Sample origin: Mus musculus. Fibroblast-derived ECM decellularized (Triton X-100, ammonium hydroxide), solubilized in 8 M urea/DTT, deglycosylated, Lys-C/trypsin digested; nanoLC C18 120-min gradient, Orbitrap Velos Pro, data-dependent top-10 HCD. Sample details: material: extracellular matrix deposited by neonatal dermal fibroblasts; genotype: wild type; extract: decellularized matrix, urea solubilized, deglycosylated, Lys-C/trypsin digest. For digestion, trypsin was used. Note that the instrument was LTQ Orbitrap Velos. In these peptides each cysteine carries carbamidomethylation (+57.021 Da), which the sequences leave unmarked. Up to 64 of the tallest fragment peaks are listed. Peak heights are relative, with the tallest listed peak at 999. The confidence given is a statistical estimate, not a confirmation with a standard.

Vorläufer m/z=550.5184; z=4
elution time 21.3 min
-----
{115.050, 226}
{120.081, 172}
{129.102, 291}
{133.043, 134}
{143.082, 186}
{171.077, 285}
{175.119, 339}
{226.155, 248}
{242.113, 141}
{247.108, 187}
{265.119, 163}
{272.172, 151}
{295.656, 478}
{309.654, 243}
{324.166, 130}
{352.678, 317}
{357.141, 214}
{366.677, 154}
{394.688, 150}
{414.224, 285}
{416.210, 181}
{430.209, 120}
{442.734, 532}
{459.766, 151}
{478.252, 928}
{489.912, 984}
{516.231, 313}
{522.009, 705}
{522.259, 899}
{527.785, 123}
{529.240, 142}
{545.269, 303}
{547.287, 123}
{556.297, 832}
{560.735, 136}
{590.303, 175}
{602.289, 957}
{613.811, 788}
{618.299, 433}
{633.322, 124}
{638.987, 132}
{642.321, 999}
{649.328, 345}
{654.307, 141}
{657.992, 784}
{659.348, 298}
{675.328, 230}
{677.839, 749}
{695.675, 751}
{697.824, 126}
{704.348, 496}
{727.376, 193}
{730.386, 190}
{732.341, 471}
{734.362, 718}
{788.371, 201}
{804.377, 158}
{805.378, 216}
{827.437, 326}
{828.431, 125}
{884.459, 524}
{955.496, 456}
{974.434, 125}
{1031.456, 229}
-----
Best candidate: GGP(ox)GSRGFP(ox)GADGVAGPKGPSGER
Chance of being right: 0.80
Annotation: 175.119 -> y1; 545.269 -> y5; 602.289 -> y6; 730.386 -> y7; 827.437 -> y8; 414.224 -> y8^2+; 884.459 -> y9; 442.734 -> y9^2+; 955.496 -> y10; 478.252 -> y10^2+; 527.785 -> y11^2+; 556.297 -> y12^2+; 613.811 -> y13^2+; 649.328 -> y14^2+; 677.839 -> y15^2+; 734.362 -> y16^2+; 489.912 -> y16^3+; 638.987 -> y20^3+; 657.992 -> y21^3+; 695.675 -> y22^3+; 522.009 -> y22^4+; 115.050 -> b2; 732.341 -> b8; 366.677 -> b8^2+; 430.209 -> y4-H2O; 547.287 -> y12-H2O^2+; 704.348 -> a8; 143.082 -> int. GP(ox)-CO; 171.077 -> int. GP(ox); 226.155 -> int. PK; 242.113 -> int. P(ox)GA; 357.141 -> int. P(ox)GAD; 618.299 -> int. P(ox)GSRGF; 120.081 -> imm(F); 522.259 -> y22^4+ 13C